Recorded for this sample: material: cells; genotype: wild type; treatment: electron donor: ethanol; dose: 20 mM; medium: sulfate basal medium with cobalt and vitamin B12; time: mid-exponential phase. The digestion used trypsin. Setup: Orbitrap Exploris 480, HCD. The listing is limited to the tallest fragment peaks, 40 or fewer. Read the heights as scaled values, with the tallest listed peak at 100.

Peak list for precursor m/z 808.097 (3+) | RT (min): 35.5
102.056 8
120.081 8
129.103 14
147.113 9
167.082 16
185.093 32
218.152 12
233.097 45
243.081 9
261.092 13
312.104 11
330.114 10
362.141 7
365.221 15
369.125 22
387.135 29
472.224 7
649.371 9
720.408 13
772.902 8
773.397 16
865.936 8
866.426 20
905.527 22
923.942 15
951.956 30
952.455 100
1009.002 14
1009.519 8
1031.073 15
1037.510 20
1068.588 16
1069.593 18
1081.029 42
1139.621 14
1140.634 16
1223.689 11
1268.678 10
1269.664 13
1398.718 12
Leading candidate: DVM(ox)PWQVAAGKPAPALVGGDLWK (60%)
Assigned peaks:
102.056 8 unknown
120.081 8 unknown
129.103 14 y1-H2O
147.113 9 y1
167.082 16 unknown
185.093 32 unknown
218.152 12 unknown
233.097 45 unknown
243.081 9 unknown
261.092 13 unknown
312.104 11 unknown
330.114 10 unknown
362.141 7 b3
365.221 15 unknown
369.125 22 unknown
387.135 29 unknown
472.224 7 unknown
649.371 9 unknown
720.408 13 unknown
772.902 8 unknown
773.397 16 unknown
865.936 8 b17-NH3++
866.426 20 unknown
905.527 22 unknown
923.942 15 unknown
951.956 30 unknown
952.455 100 unknown
1009.002 14 unknown
1009.519 8 unknown
1031.073 15 y20++
1037.510 20 unknown
1068.588 16 unknown
1069.593 18 unknown
1081.029 42 unknown
1139.621 14 unknown
1140.634 16 unknown
1223.689 11 y12
1268.678 10 unknown
1269.664 13 unknown
1398.718 12 unknown
Likely interfering peptide: EMSGLGDDAFEEAYGKAGNIFAK/3 at m/z 807.38, with 218.152 y2 | 261.092 b2 | 365.221 y3 | 649.371 y6 | 720.408 y7 | 905.527 y9 | 1068.588 y10 | 1139.621 y11